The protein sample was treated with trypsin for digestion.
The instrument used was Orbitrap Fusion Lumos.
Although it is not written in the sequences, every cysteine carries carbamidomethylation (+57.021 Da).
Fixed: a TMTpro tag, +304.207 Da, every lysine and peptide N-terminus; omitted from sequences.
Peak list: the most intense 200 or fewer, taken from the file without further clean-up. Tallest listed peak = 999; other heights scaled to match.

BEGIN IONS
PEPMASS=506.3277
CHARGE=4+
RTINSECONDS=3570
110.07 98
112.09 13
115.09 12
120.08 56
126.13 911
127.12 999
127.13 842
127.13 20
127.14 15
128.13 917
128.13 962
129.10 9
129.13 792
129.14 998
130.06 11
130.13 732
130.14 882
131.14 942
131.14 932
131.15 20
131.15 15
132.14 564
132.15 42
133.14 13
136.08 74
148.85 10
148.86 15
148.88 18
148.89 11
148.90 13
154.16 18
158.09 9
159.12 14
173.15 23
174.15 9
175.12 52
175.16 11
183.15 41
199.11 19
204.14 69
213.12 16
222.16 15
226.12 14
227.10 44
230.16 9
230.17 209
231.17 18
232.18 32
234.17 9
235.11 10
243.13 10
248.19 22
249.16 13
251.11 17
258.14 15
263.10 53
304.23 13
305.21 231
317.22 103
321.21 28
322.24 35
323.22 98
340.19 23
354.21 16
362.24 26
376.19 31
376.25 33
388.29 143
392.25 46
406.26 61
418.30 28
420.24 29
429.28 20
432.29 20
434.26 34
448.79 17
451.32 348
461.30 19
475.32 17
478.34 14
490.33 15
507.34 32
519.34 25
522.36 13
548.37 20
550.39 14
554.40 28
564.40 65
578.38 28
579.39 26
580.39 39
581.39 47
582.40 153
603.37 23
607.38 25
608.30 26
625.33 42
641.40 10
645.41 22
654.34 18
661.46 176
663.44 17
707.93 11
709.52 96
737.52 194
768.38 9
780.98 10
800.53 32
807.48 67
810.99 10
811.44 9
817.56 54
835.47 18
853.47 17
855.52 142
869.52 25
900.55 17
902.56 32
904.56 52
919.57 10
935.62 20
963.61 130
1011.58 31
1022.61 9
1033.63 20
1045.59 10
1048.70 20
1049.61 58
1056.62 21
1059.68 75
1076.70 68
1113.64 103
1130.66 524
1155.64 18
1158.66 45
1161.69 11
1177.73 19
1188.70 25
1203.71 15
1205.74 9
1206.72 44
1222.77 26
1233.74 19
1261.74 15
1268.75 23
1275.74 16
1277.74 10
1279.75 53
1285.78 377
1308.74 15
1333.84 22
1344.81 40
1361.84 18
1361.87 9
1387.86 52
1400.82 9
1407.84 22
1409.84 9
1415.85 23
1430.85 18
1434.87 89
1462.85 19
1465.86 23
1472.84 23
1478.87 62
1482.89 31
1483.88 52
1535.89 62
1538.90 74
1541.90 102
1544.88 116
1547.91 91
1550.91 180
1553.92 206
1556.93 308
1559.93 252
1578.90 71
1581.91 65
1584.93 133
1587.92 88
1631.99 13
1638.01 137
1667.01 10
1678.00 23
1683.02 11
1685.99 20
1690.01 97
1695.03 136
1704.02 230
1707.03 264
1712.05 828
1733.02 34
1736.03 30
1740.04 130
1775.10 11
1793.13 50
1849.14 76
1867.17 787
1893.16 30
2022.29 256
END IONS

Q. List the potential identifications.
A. KPELERPIK, probability 99%

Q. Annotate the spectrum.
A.
| m/z | ion |
|---|---|
| 112.09 | imm. R-NH3 |
| 126.13 | reporter |
| 127.12 | reporter |
| 127.13 | reporter |
| 127.13 | reporter |
| 127.14 | reporter |
| 128.13 | reporter |
| 128.13 | reporter |
| 129.13 | reporter |
| 129.14 | reporter |
| 130.13 | reporter |
| 130.14 | reporter |
| 131.14 | reporter |
| 131.14 | reporter |
| 131.15 | reporter |
| 131.15 | reporter |
| 132.14 | reporter |
| 132.15 | reporter |
| 133.14 | reporter |
| 305.21 | whole tag |
| 451.32 | y(1) |
| 564.40 | y(2) |
| 603.37 | b(5)++ |
| 661.46 | y(3) |
| 709.52 | a(1) |
| 737.52 | b(1) |
| 800.53 | y(4)-NH3 |
| 817.56 | y(4) |
| 935.62 | a(3) |
| 963.61 | b(3) |
| 1048.70 | a(4) |
| 1059.68 | y(6) |
| 1076.70 | b(4) |
| 1205.74 | b(5) |
| 1268.75 | y(8)-NH3 |
| 1285.78 | y(8) |
| 1333.84 | a(6) |
| 1344.81 | b(6)-NH3 |
| 1361.84 | b(6) |
| 2022.29 | precursor |

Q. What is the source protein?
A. Large neutral amino acids transporter small subunit 1 (Slc7a5, Q9Z127), residues 427 to 435.